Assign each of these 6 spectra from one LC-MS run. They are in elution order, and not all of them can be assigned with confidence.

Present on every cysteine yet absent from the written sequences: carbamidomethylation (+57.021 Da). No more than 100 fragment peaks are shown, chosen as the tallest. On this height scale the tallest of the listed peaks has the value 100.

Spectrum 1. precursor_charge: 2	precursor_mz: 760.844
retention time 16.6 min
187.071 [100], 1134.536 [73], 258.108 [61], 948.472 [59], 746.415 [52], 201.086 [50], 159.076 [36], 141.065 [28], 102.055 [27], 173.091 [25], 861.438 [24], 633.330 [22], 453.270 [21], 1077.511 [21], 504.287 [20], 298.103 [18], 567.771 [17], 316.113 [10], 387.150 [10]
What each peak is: y4 at 504.287, y5 +E at 633.330, y6 +L at 746.415, y7 +D at 861.438, y8 +S at 948.472, y9 +E at 1077.511, y10 +G at 1134.536, y10++ at 567.771, b2 +AD at 187.071, b3 +A at 258.108, b4 +E at 387.150, a2 at 159.076, internal-AE-CO at 173.091, internal-AE at 201.086, internal-DAE-H2O at 298.103, internal-DAE at 316.113, E immonium at 102.055
Hits: {"ADAEGESDLENSRK": "99%"}
Elemental formula: C59H97N19O28 | Theoretical neutral mass: 1519.6750 Da | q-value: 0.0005

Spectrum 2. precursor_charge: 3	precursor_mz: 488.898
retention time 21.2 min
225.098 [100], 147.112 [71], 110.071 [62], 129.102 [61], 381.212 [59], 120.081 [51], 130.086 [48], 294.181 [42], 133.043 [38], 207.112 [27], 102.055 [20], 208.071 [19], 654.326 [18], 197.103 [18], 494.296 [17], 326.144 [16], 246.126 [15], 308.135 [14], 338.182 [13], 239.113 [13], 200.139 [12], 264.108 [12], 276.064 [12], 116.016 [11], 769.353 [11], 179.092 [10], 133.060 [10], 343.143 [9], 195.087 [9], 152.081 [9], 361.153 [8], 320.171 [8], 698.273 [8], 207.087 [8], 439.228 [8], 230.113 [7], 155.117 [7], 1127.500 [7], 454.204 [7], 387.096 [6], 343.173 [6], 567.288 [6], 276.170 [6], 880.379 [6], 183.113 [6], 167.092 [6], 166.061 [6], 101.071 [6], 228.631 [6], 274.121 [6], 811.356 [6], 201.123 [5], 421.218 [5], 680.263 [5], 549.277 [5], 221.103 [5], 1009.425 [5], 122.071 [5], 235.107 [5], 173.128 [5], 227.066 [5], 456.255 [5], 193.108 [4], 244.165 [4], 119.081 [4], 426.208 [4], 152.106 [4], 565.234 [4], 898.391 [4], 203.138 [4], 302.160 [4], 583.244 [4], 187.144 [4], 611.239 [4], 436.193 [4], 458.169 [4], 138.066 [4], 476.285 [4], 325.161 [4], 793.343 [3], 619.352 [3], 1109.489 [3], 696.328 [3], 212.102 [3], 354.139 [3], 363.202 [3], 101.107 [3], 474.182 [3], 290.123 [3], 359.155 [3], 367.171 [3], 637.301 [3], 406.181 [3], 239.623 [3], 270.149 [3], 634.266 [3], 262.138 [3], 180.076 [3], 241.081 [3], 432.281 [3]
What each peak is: y1 +K at 147.112, y2 +F at 294.181, y3 +S at 381.212, y4 +L at 494.296, y5 +C at 654.326, y6 +D at 769.353, y7 +E at 898.391, y9 +TQ at 1127.500, b2 +IS at 201.123, b3 +H at 338.182, b4 +T at 439.228, b5 +Q at 567.288, b6 +E at 696.328, b7 +D at 811.356, b7++ at 406.181, y1-H2O at 129.102, y1-NH3 at 130.086, y2-H2O at 276.170, y3-H2O at 363.202, y4-H2O at 476.285, y5-NH3 at 637.301, y7-H2O at 880.379, y8-NH3 at 1009.425, y9-H2O at 1109.489, b2-H2O at 183.113, b3-H2O at 320.171, b4-H2O at 421.218, b5-H2O at 549.277, b7-H2O at 793.343, a2 at 173.128, internal-SH-CO at 197.103, internal-SH-H2O at 207.087, internal-SF-CO at 207.112, internal-TQ-H2O at 212.102, internal-HT-H2O at 221.103, internal-SH at 225.098, internal-TQ at 230.113, internal-SF at 235.107, internal-HT at 239.113, internal-CL-CO at 246.126, internal-CL at 274.121, internal-DC at 276.064, internal-SHT-H2O at 308.135, internal-SHT at 326.144, internal-CLS-H2O at 343.143, internal-TQE at 359.155, internal-CLS at 361.153, internal-HTQ at 367.171, internal-SHTQ at 454.204, internal-TQED at 474.182, Q immonium at 101.071, K immonium at 101.107, E immonium at 102.055, H immonium at 110.071, F immonium at 120.081, C(cam) immonium at 133.043
Hits: {"ISHTQEDCLSFK": "99%"}
Elemental formula: C62H97N17O22S | Theoretical neutral mass: 1463.6715 Da | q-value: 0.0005

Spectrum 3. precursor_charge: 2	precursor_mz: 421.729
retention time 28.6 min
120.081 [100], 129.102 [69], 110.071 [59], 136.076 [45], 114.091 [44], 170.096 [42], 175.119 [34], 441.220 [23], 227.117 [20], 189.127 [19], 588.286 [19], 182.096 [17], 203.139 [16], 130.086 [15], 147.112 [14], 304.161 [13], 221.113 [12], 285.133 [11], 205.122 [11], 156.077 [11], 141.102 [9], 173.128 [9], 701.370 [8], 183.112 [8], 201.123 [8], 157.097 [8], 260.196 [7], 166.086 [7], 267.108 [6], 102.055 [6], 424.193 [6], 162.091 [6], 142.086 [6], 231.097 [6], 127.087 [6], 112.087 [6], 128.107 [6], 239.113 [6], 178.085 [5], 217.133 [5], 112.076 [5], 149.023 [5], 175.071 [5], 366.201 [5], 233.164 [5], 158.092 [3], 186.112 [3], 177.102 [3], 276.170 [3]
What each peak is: none made
Hits: no confident match

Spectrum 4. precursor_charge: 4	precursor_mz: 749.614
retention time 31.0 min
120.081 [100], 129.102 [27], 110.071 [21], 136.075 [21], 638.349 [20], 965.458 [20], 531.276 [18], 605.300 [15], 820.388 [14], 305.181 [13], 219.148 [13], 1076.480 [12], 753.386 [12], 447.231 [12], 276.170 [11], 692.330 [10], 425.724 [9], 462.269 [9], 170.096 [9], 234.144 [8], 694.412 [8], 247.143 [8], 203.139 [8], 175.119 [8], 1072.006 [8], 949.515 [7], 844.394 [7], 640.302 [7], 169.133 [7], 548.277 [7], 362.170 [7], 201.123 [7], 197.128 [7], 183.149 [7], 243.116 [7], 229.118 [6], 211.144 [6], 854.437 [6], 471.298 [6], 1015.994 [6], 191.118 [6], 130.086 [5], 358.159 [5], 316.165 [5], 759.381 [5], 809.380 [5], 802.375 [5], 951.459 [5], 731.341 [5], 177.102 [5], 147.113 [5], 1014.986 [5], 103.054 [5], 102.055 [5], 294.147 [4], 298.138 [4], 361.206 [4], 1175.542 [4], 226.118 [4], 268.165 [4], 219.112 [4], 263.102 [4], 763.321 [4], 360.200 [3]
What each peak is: y1 +R at 175.119, y3 +GQ at 360.200, y4 +S at 447.231, y5 +T at 548.277, y6 +G at 605.300, y7 +S at 692.330, y9 +AG at 820.388, b2 +VF at 247.143, b3 +D at 362.170, b7 at 854.437, b14++ at 844.394, b16++ +LE at 965.458, b17++ +V at 1014.986, y6-H2O++ at 294.147, y8-H2O at 731.341, y9-H2O at 802.375, a2 at 219.148, internal-FA-CO at 191.118, internal-DL-CO at 201.123, internal-FA at 219.112, internal-DL at 229.118, internal-FD at 263.102, internal-DLE at 358.159, internal-PACRYD at 763.321, E immonium at 102.055, H immonium at 110.071, F immonium at 120.081, Y immonium at 136.075
Hits: {"VFDLELHPACRYDALEVFAGSGTSGQR": "99%"}
Elemental formula: C131H199N37O42S | Theoretical neutral mass: 2994.4294 Da | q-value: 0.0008

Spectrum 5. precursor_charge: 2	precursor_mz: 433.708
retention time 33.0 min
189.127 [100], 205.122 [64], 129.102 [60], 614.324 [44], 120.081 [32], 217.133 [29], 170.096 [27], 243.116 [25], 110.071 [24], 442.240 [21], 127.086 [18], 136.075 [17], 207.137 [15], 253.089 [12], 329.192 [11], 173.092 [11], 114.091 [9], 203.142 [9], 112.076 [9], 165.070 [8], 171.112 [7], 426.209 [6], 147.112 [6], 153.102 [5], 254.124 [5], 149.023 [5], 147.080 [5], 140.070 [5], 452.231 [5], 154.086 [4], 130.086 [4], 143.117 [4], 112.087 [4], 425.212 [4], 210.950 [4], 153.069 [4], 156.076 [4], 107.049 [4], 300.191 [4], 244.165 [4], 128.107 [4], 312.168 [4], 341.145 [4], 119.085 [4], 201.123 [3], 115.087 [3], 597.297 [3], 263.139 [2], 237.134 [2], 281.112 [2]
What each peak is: none made
Hits: no confident match

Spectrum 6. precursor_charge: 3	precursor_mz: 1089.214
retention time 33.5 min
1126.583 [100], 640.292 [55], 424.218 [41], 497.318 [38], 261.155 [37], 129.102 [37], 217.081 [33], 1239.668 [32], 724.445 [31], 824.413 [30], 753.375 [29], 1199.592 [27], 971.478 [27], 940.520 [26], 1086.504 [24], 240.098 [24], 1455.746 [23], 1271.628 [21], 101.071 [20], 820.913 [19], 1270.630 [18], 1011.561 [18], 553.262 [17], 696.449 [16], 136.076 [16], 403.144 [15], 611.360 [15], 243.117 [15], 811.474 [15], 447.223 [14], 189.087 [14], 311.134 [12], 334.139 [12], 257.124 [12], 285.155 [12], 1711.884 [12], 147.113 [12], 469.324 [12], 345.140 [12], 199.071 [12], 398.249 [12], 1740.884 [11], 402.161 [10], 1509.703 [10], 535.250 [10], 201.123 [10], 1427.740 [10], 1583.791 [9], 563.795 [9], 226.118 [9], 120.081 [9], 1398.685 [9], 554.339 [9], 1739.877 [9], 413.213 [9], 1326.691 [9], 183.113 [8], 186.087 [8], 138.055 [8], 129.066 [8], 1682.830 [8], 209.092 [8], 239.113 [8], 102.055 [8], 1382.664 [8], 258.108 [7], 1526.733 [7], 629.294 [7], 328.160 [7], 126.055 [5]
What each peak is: y1 +K at 147.113, y2 +N at 261.155, y3 +Y at 424.218, y4 +E at 553.262, y5 +S at 640.292, y6 +L at 753.375, y7 +A at 824.413, y8 +F at 971.478, y9 +D at 1086.504, y10 +L at 1199.592, y11 +A at 1270.630, y12 +Q at 1398.685, y13 +Q at 1526.733, y15 +GV at 1682.830, b3 +RQL at 398.249, b4 +V at 497.318, b5 +G at 554.339, b6 +G at 611.360, b7 +I at 724.445, b8 +S at 811.474, b9 +E at 940.520, b10 +A at 1011.561, b11 +D at 1126.583, b11++ at 563.795, b12 +I at 1239.668, b13 +S at 1326.691, b14 +E at 1455.746, b15 +Q at 1583.791, b16++ +G at 820.913, b17 +V at 1739.877, y1-H2O at 129.102, y4-H2O at 535.250, a4 at 469.324, a7 at 696.449, a14 at 1427.740, a17 at 1711.884, internal-IS-H2O at 183.113, internal-QG at 186.087, internal-SE-CO at 189.087, internal-SE-H2O at 199.071, internal-IS at 201.123, internal-SE at 217.081, internal-EQ-H2O at 240.098, internal-QQ at 257.124, internal-EQ at 258.108, internal-QGV at 285.155, internal-QQA at 328.160, internal-DFA at 334.139, internal-SEQ at 345.140, internal-SEQG at 402.161, internal-SEAD at 403.144, internal-QGVQ at 413.213, internal-ALDF at 447.223, Q immonium at 101.071, E immonium at 102.055, F immonium at 120.081, Y immonium at 136.076, y11 13C at 1271.628, b17 13C at 1740.884
Hits: {"RQLVGGISEADISEQGVQQALDFALSEYNK": "99%"}
Elemental formula: C141H225N39O50 | Theoretical neutral mass: 3264.6262 Da | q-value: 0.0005

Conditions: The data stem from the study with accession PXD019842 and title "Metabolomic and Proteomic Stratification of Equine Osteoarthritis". The sample material stems from Equus caballus. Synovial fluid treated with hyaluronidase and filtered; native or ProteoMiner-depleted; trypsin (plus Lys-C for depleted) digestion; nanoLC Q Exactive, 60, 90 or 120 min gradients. Sample details: material: synovial fluid; extract: ProteoMiner depleted. Protease used: trypsin. Instrument used: Q Exactive.